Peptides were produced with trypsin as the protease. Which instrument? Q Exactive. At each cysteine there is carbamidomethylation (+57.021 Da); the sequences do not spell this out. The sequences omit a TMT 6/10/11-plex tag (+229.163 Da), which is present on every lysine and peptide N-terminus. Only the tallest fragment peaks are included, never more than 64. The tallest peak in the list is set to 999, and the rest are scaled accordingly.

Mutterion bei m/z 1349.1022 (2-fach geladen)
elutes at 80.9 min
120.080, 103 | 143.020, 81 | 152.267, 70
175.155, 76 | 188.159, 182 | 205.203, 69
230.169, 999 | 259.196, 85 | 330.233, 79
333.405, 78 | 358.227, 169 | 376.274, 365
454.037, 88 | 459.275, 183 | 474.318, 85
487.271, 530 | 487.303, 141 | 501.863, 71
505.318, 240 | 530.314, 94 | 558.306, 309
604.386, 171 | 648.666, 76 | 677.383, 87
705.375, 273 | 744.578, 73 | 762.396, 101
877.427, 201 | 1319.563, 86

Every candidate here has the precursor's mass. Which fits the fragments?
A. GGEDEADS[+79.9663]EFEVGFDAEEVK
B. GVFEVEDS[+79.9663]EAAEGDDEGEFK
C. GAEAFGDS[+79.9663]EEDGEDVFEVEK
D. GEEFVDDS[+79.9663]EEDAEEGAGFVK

Select C (GAEAFGDS[+79.9663]EEDGEDVFEVEK). b and y ions that find a matching peak: 2 for A, 1 for B, 9 for C and 1 for D.

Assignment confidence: 0.99
Assignments: imm F at 120.080, whole tag at 230.169, a1 at 259.196, a2 at 330.233, b2 at 358.227, y1 at 376.274, a3 at 459.275, b3 at 487.271, y2-18 at 487.303, y2 at 505.318, a4 at 530.314, b4 at 558.306, y3 at 604.386, a5 at 677.383, b5 at 705.375, b6 at 762.396, b7 at 877.427, b11-98 at 1319.563